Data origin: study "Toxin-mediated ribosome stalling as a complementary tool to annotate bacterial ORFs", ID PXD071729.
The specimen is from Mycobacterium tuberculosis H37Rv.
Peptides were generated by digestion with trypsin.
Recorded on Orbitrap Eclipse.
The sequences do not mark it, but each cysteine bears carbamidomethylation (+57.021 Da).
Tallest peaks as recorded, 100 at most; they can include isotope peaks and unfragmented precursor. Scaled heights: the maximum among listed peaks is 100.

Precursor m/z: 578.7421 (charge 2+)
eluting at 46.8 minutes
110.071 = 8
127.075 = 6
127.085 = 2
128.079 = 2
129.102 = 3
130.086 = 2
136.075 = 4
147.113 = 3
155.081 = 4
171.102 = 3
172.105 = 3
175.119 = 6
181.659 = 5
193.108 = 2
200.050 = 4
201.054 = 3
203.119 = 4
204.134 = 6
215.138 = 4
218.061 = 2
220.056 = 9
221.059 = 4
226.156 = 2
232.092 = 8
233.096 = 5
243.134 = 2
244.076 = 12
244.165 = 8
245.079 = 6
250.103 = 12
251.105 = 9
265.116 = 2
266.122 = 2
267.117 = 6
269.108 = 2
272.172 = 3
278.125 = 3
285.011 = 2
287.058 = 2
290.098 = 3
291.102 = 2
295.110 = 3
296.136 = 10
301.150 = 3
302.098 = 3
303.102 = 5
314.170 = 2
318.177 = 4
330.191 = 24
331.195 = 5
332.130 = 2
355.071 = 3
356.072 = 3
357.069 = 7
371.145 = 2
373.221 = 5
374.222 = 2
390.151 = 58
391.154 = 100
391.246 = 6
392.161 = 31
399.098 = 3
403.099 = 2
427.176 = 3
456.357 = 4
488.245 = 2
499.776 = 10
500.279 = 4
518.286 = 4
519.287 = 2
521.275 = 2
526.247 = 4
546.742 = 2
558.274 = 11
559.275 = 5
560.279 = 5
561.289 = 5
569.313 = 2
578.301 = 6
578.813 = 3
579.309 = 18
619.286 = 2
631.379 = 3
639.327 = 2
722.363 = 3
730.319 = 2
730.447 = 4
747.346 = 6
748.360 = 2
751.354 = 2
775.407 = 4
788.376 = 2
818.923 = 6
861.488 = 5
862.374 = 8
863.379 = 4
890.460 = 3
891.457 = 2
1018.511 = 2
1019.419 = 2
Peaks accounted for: 175.119 (y1); 267.117 (a2); 272.172 (y2); 295.110 (b2); 373.221 (y3); 374.222 (y3 isotope); 488.245 (y4); 546.742 (parent-CH4SO(2+)); 619.286 (y5); 730.319 (y6-NH3); 747.346 (y6); 862.374 (y7); 863.379 (y7 isotope)
ID: M(+15.99)FDQMDTPR, probability 0.90
Monoisotopic mass: 1155.4689 Da
Precursor error: +0.7 ppm
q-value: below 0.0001
From protein: Cyclopropane mycolic acid synthase 3 (pcaA, P9WPB3)
Further peaks fit a co-eluting peptide: SAHMVLTVNGK (2+), giving 147.113 (y1); 204.134 (y2); 296.136 (b3); 318.177 (y3); 427.176 (b4); 526.247 (b5); 631.379 (y6); 639.327 (b6); 730.447 (y7); 861.488 (y8)